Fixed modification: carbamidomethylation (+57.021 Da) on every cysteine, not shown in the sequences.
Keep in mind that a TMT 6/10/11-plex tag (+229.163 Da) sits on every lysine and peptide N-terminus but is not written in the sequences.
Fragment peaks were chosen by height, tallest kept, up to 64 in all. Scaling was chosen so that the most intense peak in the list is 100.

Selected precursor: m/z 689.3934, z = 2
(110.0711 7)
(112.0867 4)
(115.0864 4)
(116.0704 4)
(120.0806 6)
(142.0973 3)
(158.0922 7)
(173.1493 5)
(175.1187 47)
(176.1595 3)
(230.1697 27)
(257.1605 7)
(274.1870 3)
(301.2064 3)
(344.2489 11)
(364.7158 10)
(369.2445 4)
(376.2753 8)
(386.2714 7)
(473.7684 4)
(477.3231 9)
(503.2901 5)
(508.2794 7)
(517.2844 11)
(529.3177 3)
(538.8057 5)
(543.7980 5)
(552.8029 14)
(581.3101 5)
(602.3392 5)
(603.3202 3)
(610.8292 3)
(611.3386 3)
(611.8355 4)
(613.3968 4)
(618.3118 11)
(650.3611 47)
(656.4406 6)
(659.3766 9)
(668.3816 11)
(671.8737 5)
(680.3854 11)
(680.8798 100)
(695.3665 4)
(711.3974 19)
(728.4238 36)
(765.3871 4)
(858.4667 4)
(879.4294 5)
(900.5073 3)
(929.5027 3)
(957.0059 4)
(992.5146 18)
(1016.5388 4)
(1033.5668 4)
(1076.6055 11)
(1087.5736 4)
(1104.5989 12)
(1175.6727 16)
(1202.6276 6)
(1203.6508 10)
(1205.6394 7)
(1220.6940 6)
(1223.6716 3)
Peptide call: RLNDFASAVR (confident)
Molecular formula: C57[13C]4H101N18[15N]O17
Calculated mass: 1376.7727 Da
Bonds covered: 9 of 9
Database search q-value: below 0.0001
Observed mass: 1376.772 Da
Order not shown by the fragments: none
Marked peaks: 112.0867 immonium R-NH3, 120.0806 immonium F, 158.0922 y1-NH3, 175.1187 y1, 230.1697 tag ion, 257.1605 y2-NH3, 274.1870 y2, 386.2714 b1, 473.7684 b6^2+, 503.2901 y5, 508.2794 b7-H2O^2+, 517.2844 b7^2+, 543.7980 b8-H2O^2+, 552.8029 b8^2+, 602.3392 b9^2+, 613.3968 b3, 650.3611 y6, 680.3854 parent-H2O^2+, 680.8798 parent-NH3^2+, 711.3974 b4-NH3, 728.4238 b4, 765.3871 y7, 858.4667 b5-NH3, 879.4294 y8, 929.5027 b6-NH3, 992.5146 y9, 1016.5388 b7-NH3, 1033.5668 b7, 1076.6055 a8, 1087.5736 b8-NH3, 1104.5989 b8

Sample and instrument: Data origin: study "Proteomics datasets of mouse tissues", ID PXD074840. The analysed material came from Mus musculus. Experimental condition: strain: C57BL/6N; sex: male and female mixed in TMT set. Digested with trypsin. Which instrument and fragmentation? Orbitrap Exploris 240 and HCD.